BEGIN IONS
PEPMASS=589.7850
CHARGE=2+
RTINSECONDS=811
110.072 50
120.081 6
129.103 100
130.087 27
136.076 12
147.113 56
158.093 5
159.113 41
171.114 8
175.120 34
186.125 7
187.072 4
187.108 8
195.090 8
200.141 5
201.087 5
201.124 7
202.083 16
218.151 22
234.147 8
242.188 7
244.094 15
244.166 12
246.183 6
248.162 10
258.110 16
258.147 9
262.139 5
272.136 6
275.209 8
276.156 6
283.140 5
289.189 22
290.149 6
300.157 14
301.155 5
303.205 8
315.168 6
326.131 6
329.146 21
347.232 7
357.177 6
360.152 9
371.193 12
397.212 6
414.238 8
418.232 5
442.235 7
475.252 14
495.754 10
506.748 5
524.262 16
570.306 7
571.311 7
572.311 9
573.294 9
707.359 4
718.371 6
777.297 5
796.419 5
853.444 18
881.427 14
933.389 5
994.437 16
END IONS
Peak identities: y1 147.113; y2 246.183; y3 303.205; y8 796.419; y9 853.444; y10(2+) 495.754; y11(2+) 524.262; b3 326.131; b8 777.297; b10 933.389; y1-H2O 129.103; y1-NH3 130.087; immonium H 110.072; immonium Y 136.076
Peptide call: MGHGSSYGVGVK (confidence 99%)
Modified residues: none
Formula: C50H79N15O16S
Matched intensity: 39%
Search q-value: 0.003
Observed mass: 1177.555 Da

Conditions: Enzymatic digestion was performed using trypsin. Acquired with HCD fragmentation.